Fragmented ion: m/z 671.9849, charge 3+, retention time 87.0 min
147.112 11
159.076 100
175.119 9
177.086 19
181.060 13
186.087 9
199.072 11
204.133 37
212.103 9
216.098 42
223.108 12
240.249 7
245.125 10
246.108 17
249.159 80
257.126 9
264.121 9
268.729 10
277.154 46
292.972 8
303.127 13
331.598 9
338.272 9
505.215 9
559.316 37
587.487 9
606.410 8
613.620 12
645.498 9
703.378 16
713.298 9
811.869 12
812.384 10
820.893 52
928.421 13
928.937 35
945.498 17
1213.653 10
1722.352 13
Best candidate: SASQSSYDDKGTDIAGQVGK
Probability correct: 90%
PTMs: none
Monoisotopic mass: 2012.9287 Da
Error: +2.1 ppm
Intensity explained: 37%
Bond coverage: 7 of 19
Neutral mass: 2012.933 Da
Stretches of unproven order: S1-A2, S5-K10, G11-I14, A15-V18
Ions assigned: y1 at 147.112, y2 at 204.133, y6 at 559.316, y10 at 945.498, y16^2 at 820.893, b2 at 159.076, b3 at 246.108, int. SQS at 303.127

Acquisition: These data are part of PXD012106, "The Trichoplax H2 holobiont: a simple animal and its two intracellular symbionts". Derived from Trichoplax sp. H2. FASP digestion of pooled Trichoplax (10 or 30 animals), 0.8-3 ug peptide, nanoLC 75 cm C18 column with 460 min gradient, Q Exactive Plus. Conditions of this sample: material: whole animals. The sample was digested using trypsin. Tandem mass spectra were obtained by HCD.